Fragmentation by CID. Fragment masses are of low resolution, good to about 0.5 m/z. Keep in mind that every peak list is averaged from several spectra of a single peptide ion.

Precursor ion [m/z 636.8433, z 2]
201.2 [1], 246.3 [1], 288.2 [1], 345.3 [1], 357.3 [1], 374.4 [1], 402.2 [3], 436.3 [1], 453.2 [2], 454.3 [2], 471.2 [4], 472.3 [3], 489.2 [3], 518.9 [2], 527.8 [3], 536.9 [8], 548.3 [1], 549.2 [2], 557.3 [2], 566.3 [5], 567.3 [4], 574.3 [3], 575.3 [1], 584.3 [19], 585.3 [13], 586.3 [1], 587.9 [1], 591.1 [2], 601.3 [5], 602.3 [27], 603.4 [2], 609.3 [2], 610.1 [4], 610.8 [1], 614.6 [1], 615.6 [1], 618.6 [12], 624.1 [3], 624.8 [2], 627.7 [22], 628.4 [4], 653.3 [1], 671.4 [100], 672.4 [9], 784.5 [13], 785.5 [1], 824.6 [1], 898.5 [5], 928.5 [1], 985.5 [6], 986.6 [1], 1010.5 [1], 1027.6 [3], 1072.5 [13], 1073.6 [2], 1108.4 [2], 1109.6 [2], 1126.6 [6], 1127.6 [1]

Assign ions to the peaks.
345.3 (y3 +VVK) | 574.3 (y5 +ND) | 671.4 (y6 +P) | 784.5 (y7 +I) | 898.5 (y8 +N) | 985.5 (y9 +S) | 1072.5 (y10 +S) | 536.9 (y10(2+)) | 489.2 (b5) | 602.3 (b6 +I) | 1027.6 (b10) | 1126.6 (b11 +V) | 557.3 (y5-NH3) | 527.8 (y10-H2O(2+)) | 471.2 (b5-H2O) | 584.3 (b6-H2O) | 627.7 (p-H2O(2+)) | 575.3 (y5 M+1) | 603.4 (b6 M+1) | 672.4 (y6 M+1) | 785.5 (y7 M+1) | 986.6 (y9 M+1) | 1073.6 (y10 M+1) | 1127.6 (b11 M+1)

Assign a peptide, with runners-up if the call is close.
SLSSNIPNDVVK (confident)

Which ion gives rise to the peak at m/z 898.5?
m/z 898.5: y8, the last 8 residues (NIPNDVVK), charge 1+.

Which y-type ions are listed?
y3, y5, y6, y7, y8, y9 and y10.

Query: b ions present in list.
b5, b6, b10 and b11.

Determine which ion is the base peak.
m/z 671.4, ion y6, the last 6 residues (PNDVVK), charge 1+.